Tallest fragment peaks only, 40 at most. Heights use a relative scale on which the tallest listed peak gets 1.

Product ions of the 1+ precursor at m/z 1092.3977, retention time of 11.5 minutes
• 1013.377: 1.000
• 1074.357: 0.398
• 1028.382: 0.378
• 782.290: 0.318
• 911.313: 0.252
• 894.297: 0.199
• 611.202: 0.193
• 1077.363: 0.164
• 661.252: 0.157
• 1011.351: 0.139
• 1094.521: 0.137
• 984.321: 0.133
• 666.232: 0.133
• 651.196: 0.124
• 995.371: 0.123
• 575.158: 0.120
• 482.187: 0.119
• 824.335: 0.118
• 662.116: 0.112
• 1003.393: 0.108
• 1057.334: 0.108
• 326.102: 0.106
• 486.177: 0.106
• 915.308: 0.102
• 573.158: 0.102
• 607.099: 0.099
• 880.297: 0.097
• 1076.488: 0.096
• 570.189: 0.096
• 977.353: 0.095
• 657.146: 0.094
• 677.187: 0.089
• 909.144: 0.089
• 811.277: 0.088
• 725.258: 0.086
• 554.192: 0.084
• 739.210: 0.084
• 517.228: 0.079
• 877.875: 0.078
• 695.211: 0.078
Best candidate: YM(+15.99)ENGGGGEY - fairly confident
Modified residues: oxidation on M2 | Calculated mass: 1091.3866 Da | Cleavages seen: 5 of 9 | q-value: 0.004 | Species: Homo sapiens | Order not fixed by the main ion series: Y1-N4
Peaks accounted for:
  482.187 y5
  554.192 b4
  611.202 b5
  725.258 b7
  782.290 b8
  911.313 b9
  651.196 b6-NH3
  661.252 b7-CH4SO
  894.297 b9-NH3
  1028.382 parent-CH4SO
  1074.357 parent-H2O

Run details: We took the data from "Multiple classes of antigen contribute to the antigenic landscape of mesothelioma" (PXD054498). Species of origin: Homo sapiens. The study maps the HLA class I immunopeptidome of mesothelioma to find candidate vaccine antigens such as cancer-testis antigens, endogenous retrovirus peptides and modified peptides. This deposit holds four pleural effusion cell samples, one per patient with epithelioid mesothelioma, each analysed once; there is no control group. Conditions of this sample: material: pleural effusion cells; clinical group: epithelioid malignant pleural mesothelioma; extract: HLA class I peptides (W6/32 immunoprecipitation). Prep note: protease digestion skipped. The spectra were recorded on Bruker Daltonics timsTOF series.